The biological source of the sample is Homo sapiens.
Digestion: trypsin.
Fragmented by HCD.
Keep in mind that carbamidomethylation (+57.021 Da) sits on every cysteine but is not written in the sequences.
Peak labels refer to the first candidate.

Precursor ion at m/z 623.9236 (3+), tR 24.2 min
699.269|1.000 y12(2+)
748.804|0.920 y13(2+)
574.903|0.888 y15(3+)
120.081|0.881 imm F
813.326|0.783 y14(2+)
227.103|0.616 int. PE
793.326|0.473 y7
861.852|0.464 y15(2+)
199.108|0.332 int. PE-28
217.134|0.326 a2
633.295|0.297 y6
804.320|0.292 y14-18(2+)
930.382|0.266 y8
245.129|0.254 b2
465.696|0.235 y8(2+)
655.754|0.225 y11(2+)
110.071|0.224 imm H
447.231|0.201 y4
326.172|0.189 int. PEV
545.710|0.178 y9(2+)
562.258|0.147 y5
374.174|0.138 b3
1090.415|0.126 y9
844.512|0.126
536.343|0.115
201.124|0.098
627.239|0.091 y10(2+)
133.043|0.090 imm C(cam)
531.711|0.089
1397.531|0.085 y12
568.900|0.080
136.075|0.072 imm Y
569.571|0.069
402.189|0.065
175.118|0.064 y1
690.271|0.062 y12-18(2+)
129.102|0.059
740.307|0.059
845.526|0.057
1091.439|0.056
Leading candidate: FPEVSGYCHCADSQGR (very strong)
Molecular formula: C77H112N24O27S2
Monoisotopic mass: 1868.7570 Da
Precursor error: -4.3 ppm
Explained intensity: 92%
Bond coverage: 13 of 15
From protein: Thyroglobulin (TG, P01266)
Residues: 228-243
Organism: Homo sapiens
Order not fixed by the main ion series: S13-G15